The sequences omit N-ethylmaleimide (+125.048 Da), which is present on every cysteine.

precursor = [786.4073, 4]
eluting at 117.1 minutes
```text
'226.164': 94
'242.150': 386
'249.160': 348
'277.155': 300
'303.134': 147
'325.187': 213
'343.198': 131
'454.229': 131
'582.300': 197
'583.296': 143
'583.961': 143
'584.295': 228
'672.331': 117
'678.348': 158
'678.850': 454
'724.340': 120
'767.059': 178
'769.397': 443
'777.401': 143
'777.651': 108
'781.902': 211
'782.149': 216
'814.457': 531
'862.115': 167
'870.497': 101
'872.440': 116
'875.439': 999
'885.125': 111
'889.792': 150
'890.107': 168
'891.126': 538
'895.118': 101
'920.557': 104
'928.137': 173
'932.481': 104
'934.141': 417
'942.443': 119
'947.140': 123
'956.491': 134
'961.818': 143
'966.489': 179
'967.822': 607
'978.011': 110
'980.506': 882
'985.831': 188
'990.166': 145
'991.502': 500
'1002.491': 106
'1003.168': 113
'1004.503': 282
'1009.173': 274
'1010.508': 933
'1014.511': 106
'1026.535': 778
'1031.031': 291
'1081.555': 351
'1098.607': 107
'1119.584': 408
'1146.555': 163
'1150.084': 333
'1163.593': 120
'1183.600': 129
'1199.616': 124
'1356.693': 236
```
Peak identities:
y2	226.16
b3	242.15
b4-H2O	325.19
b4	343.20
b5-H2O	454.23
y10++	582.30
b12-H2O++	583.30
y16+++	583.96
y16+++ iso1	584.30
y21+++	767.06
y14++	769.40
parent-H2O++++	781.90
parent-NH3++++	782.15
y7	814.46
y24+++	862.12
y16++	875.44
y25+++	891.13
y26+++	934.14
y27+++	967.82
y18++	980.51
y28+++	991.50
y29+++	1010.51
y9	1026.54
y19++	1031.03
y20++	1081.56
y21++	1150.08
y10	1163.59
b12	1183.60
y22++	1199.62
Candidate: LGATESSVVHTTPLPDFGGLHPDPNLTYAK[Label:13C(6)15N(2)], confident, 99%
Formula: C135[13C]6H216N34[15N]2O45 | Calculated mass: 3141.5862 Da | Mass error: +4.4 ppm | Intensity explained: 64% | Cleavages seen: 17 of 29 | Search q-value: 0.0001 | From protein: Phosphoglucomutase 1 (Pgm1, Q9VUY9) | Location: 241-270 | Protein's organism: Drosophila melanogaster | Precursor neutral mass: 3141.600 Da | Order not shown by the fragments: S7-V8, P13-L14, P15-D16, F17-L20, P22-D23, P24-Y28, A29-K30

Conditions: The specimen is from Drosophila melanogaster. Recorded for this sample: strain: S2R+; material: cells; silac mix: Hakai knockdown (heavy) vs lacZ control knockdown (light), forward. The digestion used trypsin. Spectra were recorded on Q Exactive Plus using HCD fragmentation.